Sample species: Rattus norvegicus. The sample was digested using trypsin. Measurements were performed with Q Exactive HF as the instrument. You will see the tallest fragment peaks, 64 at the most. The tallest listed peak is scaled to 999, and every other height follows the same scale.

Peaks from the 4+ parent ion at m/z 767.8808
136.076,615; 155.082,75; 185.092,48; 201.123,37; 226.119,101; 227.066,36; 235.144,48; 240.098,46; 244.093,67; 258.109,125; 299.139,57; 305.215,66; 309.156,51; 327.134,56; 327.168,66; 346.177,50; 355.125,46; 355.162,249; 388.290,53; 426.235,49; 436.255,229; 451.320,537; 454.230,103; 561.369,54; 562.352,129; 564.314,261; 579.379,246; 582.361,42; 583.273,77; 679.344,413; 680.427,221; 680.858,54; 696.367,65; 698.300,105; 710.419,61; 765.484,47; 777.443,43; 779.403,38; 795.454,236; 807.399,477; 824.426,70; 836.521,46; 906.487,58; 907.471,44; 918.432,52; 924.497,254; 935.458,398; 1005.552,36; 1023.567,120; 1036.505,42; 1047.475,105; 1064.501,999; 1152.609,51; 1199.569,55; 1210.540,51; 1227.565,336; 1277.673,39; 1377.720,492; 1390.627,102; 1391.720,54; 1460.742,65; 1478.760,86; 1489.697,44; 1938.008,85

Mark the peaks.
1064.50 b6, 136.08 imm. Y, 451.32 y1, 1377.72 y10, 807.40 b4, 679.34 b3, 935.46 b5, 1227.57 b7, 564.31 b2, 924.50 y5, 355.16 int. PGAE, 579.38 y2, 795.45 y4, 436.26 b1, 680.43 y3, 562.35 y2-NH3, 258.11 int. QE, 1023.57 y6, 1047.48 b6-NH3, 454.23 int. PGAEV, 1390.63 b8, 226.12 int. PGA, 1478.76 y11, 583.27 int. PGAEVE, 155.08 int. PG, 244.09 int. QD, 305.22 cleaved tag, 327.17 int. TPGA, 906.49 y5-H2O, 299.14 int. YY-CO, 327.13 int. YY, 1199.57 a7, 561.37 y2-H2O, 918.43 b5-NH3, 1152.61 y7, 1210.54 b7-NH3, 240.10 int. QE-H2O, 907.47 y5-NH3, 1489.70 b9, 777.44 y4-H2O, 1036.51 a6, 779.40 a4, 201.12 int. VT, 1005.55 y6-H2O

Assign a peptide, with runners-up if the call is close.
(tmtpro)-MQDQQEYYVTTPGAEVEDTQK(tmtpro) (prob. 99%)

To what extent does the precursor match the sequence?
Theoretical m/z 767.8808; mass error 0.0 ppm.

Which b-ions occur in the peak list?
b1, b2, b3, b4, b5, b6, b7, b8 and b9.

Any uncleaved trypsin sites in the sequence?
Missed cleavages: none.